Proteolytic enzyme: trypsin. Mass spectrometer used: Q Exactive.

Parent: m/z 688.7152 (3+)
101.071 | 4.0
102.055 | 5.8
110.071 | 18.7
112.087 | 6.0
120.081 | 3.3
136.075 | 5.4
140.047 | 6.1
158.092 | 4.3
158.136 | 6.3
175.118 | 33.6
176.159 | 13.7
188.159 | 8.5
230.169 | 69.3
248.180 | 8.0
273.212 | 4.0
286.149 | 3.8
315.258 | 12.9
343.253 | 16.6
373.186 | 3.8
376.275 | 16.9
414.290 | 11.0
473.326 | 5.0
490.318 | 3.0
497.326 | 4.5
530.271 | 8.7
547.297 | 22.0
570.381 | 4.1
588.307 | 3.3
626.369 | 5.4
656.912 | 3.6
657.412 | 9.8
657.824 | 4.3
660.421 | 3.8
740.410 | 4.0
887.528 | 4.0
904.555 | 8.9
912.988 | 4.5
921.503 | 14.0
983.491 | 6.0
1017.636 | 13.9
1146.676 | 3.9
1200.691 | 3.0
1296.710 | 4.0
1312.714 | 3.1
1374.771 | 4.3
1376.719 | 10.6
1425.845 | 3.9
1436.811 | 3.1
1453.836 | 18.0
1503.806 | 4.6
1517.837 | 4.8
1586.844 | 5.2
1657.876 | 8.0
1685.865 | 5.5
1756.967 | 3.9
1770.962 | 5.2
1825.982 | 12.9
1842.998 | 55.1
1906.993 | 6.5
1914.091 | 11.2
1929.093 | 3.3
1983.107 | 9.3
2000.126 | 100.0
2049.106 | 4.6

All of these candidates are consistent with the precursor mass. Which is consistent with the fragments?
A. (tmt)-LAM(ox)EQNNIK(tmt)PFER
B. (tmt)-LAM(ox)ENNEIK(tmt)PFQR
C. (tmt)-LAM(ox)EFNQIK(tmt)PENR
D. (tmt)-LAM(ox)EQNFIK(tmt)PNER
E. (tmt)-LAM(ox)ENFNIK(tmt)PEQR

Answer B: (tmt)-LAM(ox)ENNEIK(tmt)PFQR. Counting the matched b and y ions gives 5 for A, 10 for B, 5 for C, 5 for D and 5 for E.

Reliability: 99%
Annotation:
| m/z | ion |
|---|---|
| 101.071 | immonium Q |
| 102.055 | immonium E |
| 112.087 | immonium R-NH3 |
| 120.081 | immonium F |
| 158.092 | y1-NH3 |
| 175.118 | y1 |
| 230.169 | whole tag |
| 286.149 | y2-NH3 |
| 315.258 | a1 |
| 343.253 | b1 |
| 373.186 | internal-PFQ |
| 414.290 | b2 |
| 497.326 | b3-CH4SO |
| 530.271 | y4-NH3 |
| 547.297 | y4 |
| 626.369 | b4-CH4SO |
| 740.410 | b5-CH4SO |
| 887.528 | y5-NH3 |
| 904.555 | y5 |
| 983.491 | b7-CH4SO |
| 1017.636 | y6 |
| 1146.676 | y7 |
| 1374.771 | y9 |
| 1453.836 | b9-CH4SO |
| 1503.806 | y10 |
| 1517.837 | b9 |
| 1586.844 | y11-CH4SO |
| 1657.876 | y12-CH4SO |